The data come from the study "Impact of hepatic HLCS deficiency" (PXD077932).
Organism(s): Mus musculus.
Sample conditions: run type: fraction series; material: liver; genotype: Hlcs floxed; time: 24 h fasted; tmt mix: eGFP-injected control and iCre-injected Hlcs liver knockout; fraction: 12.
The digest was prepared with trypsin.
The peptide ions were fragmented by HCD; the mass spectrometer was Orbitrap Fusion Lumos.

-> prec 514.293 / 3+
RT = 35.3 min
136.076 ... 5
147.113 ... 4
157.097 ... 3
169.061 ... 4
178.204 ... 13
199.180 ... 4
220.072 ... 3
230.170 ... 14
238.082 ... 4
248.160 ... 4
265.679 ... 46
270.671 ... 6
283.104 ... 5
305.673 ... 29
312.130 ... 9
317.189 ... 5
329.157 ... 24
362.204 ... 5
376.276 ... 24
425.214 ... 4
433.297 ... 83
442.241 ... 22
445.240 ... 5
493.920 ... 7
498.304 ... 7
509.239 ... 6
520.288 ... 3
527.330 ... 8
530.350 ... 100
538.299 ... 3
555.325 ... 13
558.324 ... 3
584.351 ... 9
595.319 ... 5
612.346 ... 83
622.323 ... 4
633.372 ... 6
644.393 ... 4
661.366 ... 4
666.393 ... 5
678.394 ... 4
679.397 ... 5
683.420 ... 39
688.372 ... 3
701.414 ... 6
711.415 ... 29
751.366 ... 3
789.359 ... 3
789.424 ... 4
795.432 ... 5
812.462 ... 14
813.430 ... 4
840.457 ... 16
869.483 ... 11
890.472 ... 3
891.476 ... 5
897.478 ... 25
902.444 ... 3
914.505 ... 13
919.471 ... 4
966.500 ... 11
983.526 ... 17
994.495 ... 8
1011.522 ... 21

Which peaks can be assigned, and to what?
ion	m/z
y1+	376.276
y2+	433.297
y3+	530.350
y3++	265.679
y4+	644.393
y5+	701.414
b3+	329.157
b4+	442.241
b5+	555.325
b6+	612.346
b7+	711.415
b8+	840.457
b9+	897.478
b10+	1011.522
y6-NH3+	813.430
b3-NH3+	312.130
b4-NH3+	425.214
b5-NH3+	538.299
b6-NH3+	595.319
b10-NH3+	994.495
a5+	527.330
a6+	584.351
a7+	683.420
a8+	812.462
a9+	869.483
a10+	983.526
GV internal	157.097
tag ion	230.170

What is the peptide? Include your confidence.
RGDIIGVEGNPGK(+229.16)
Chance of being right: 99%

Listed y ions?
y1, y2, y3, y4 and y5.

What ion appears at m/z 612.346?
The identity of the m/z 612.346 peak is b6+: the first 6 residues (RGDIIG), charge 1+.

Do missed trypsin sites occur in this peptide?
Cleavage did not occur after R1; the total is 1.

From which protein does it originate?
Lysine--tRNA ligase (Kars1, Q99MN1), residues 176 to 188.